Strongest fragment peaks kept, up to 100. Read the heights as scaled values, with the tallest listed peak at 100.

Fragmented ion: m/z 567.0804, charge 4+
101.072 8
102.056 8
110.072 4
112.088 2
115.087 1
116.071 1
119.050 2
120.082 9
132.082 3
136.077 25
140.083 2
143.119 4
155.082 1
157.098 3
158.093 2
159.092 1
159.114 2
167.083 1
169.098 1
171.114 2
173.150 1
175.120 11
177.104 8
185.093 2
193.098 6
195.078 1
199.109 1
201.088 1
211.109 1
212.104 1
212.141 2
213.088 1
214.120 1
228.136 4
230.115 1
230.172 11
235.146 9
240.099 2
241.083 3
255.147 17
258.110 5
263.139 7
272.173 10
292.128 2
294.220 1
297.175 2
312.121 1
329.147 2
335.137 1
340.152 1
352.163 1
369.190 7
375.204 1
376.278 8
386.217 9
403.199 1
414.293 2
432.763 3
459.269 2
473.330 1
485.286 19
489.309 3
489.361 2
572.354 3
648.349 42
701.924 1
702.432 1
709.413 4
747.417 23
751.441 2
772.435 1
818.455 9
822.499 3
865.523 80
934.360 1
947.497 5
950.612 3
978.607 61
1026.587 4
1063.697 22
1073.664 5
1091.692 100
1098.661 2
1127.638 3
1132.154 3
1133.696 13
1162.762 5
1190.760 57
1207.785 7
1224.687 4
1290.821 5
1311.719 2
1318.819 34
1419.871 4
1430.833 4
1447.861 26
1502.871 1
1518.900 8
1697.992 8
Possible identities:
1. (tmt)-K(tmt)YDLIVQEAVYVNPR	99%
PTMs: a TMT 6/10/11-plex tag on the N-terminus and a TMT 6/10/11-plex tag on K1 | Intensity explained: 81% | Bonds covered: 13 of 14 | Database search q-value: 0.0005 | Protein match: Hypothetical outer membrane protein (H16_A2046, Q0KA25) | Measured neutral mass: 2264.292 Da | Order taken from the database: Y2-D3
Explained peaks: 1091.692 b5 | 865.523 b3 | 978.607 b4 | 1190.760 b6 | 648.349 y5 | 1318.819 b7 | 1447.861 b8 | 136.077 immonium Y | 747.417 y6 | 1063.697 a5 | 485.286 y4 | 255.147 y2-17 | 175.120 y1 | 230.172 cleaved tag | 272.173 y2 | 386.217 y3 | 818.455 y7 | 235.146 VY-28 internal | 1518.900 b9 | 101.072 immonium Q | 102.056 immonium E | 369.190 y3-17 | 263.139 VY internal | 947.497 y8 | 1290.821 a7 | 1162.762 a6 | 258.110 QE internal | 143.119 AV-28 internal | 1419.871 a8 | 1430.833 b8-17 | 228.136 VQ internal | 950.612 a4 | 158.093 y1-17 | 329.147 QEA internal | 171.114 AV internal | 112.088 immonium R-17 | 240.099 QE-18 internal | 751.441 b9-17^2 | 230.115 QE-28 internal | 214.120 VN internal | 201.088 EA internal | 294.220 b1^2 | 212.104 NP internal

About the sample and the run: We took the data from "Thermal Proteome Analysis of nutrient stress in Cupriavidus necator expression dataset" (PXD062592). Sample species: Cupriavidus necator H16. Sample conditions: strain: H16; material: cells. Protease for the digest: trypsin. Instrument used: Q Exactive. Where isotope peaks gave a fragment's charge, it was converted to its singly charged m/z.